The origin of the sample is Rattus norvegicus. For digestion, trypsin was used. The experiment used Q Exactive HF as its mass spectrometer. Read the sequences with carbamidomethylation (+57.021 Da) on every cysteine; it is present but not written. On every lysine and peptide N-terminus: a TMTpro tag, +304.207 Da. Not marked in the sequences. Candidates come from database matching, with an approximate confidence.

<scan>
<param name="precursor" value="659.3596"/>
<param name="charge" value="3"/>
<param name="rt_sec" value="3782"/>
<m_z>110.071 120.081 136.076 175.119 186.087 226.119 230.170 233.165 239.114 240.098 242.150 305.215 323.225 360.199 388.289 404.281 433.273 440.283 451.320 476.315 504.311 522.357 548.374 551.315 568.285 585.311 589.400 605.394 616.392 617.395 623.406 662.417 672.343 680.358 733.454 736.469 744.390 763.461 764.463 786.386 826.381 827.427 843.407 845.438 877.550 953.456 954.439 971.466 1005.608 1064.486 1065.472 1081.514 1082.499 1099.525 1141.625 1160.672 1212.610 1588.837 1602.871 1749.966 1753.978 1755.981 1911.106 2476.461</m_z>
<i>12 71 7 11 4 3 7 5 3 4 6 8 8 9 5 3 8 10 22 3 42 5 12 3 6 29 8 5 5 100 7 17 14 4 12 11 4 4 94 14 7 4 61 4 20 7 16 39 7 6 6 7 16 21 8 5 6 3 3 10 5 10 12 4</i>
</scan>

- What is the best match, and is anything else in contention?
  * GAALFLQQGNSPQGQR, 99%

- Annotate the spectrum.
    175.119 y(1)
  360.199 y(3)
  585.311 y(5)
  672.343 y(6)
  786.386 y(7)
  843.407 y(8)
  971.466 y(9)
  1099.525 y(10)
  1212.610 y(11)
  433.273 b(2)
  504.311 b(3)
  617.395 b(4)
  764.463 b(5)
  877.550 b(6)
  1005.608 b(7)
  568.285 y(5)-17
  826.381 y(8)-17
  953.456 y(9)-18
  954.439 y(9)-17
  1081.514 y(10)-18
  1082.499 y(10)-17
  476.315 a(3)
  589.400 a(4)
  736.469 a(5)
  186.087 int. QG
  226.119 int. PQ
  242.150 int. LQ
  120.081 imm. F
  305.215 tag ion

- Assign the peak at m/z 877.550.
  m/z: 877.550 | Ion: b(6) | Description: the first 6 residues (GAALFL), charge 1+

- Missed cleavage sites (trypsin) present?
  No, none.

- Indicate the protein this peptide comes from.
  protein-serine/threonine phosphatase (Ssh1, A0A8I6B0P9), residues 47 to 62; it is shared, with other genes numbering 1.